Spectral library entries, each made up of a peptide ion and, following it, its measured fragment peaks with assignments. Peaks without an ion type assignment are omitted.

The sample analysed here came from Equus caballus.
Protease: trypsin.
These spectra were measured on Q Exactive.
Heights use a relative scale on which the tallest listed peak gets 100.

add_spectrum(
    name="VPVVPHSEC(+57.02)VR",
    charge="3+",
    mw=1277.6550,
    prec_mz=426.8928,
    MZ=[133.0432, 158.0925, 169.1337, 175.1191, 189.0873, 197.1287, 207.1242, 217.0825, 225.0986, 235.1192, 257.1611, 274.1875, 296.1970, 334.1872, 377.1136, 393.2498, 417.1913, 434.2211, 451.1944, 530.3104, 545.2516, 563.2612, 632.2827, 650.2933, 710.2936, 769.3412, 787.3523, 866.3942, 884.4050, 983.4751],
    h=[2, 7, 100, 35, 2, 85, 13, 2, 5, 55, 2, 3, 13, 3, 4, 7, 3, 14, 2, 5, 2, 13, 10, 80, 3, 14, 47, 13, 98, 7],
    label=["immonium C(cam)", "y1-17", "a2", "y1", "internal SE-28", "b2", "internal PH-28", "internal SE", "internal HS", "internal PH", "y2-17", "y2", "b3", "internal VPH", "internal SEC(+57.02)", "internal PVVP", "y3-17", "y3", "internal PHSE", "internal PVVPH", "y4-18", "y4", "y5-18", "y5", "internal PHSEC(+57.02)V", "y6-18", "y6", "y7-18", "y7", "y8"]
)
Conf.: confident

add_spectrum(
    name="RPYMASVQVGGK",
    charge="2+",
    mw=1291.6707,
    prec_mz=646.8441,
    MZ=[130.0866, 136.0758, 147.1129, 186.1241, 204.1346, 261.1559, 329.1820, 360.2238, 688.3217, 706.3356, 777.4078, 805.4033, 905.4661, 933.4613],
    h=[64, 32, 75, 19, 56, 100, 22, 35, 19, 31, 18, 26, 23, 60],
    label=["y1-17", "immonium Y", "y1", "y2-18", "y2", "y3", "y7-17^2", "y4", "b6-18", "b6", "a7", "b7", "a8", "b8"]
)
Conf.: confident

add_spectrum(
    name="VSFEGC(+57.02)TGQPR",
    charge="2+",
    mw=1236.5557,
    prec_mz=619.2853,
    MZ=[133.0432, 158.0924, 159.1129, 169.0976, 175.1191, 187.1078, 255.1454, 272.1718, 316.1650, 457.2519, 558.3005, 718.3298, 775.3519, 886.3809, 904.3956, 1051.4635, 1138.4929],
    h=[13, 8, 21, 9, 43, 19, 35, 46, 16, 22, 28, 18, 100, 10, 42, 20, 15],
    label=["immonium C(cam)", "y1-17", "a2", "b2-18", "y1", "b2", "y2-17", "y2", "b3-18", "y4", "y5", "y6", "y7", "y8-18", "y8", "y9", "y10"]
)
Conf.: confident